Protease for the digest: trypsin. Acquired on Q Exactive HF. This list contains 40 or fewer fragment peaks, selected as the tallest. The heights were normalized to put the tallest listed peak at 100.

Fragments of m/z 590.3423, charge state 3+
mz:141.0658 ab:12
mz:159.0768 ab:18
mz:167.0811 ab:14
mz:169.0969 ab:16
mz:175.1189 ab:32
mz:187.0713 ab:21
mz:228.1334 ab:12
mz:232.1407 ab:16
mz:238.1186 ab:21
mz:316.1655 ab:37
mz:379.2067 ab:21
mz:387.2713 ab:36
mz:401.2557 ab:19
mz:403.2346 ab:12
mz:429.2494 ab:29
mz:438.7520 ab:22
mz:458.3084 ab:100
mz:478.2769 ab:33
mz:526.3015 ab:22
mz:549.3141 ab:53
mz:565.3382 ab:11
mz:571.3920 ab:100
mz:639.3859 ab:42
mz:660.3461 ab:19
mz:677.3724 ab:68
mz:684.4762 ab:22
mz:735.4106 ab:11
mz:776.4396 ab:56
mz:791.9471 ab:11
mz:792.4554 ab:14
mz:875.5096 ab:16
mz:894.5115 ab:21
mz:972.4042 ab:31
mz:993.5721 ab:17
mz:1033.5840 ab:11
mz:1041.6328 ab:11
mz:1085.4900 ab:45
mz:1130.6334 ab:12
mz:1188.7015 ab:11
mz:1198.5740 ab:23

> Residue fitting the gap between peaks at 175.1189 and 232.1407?
Subtraction gives 57.0218, which matches the residue mass of glycine (G) (57.0215).

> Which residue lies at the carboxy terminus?
That is arginine (R).

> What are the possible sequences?
PAFIPLPSAVVQAVFGR
Confidence: 99%

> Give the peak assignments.
- 175.12: y(1)
- 232.14: y(2)
- 379.21: y(3)
- 478.28: y(4)
- 549.31: y(5)
- 677.37: y(6)
- 776.44: y(7)
- 875.51: y(8)
- 1033.58: y(10)
- 1130.63: y(11)
- 169.10: b(2)
- 316.17: b(3)
- 429.25: b(4)
- 526.30: b(5)
- 639.39: b(6)
- 894.51: b(9)
- 993.57: b(10)
- 660.35: y(6)-NH3
- 792.46: y(15)-NH3 2+
- 401.26: a(4)
- 141.07: int. SA-H2O
- 159.08: int. SA
- 228.13: int. VQ
- 565.34: int. PLPSAV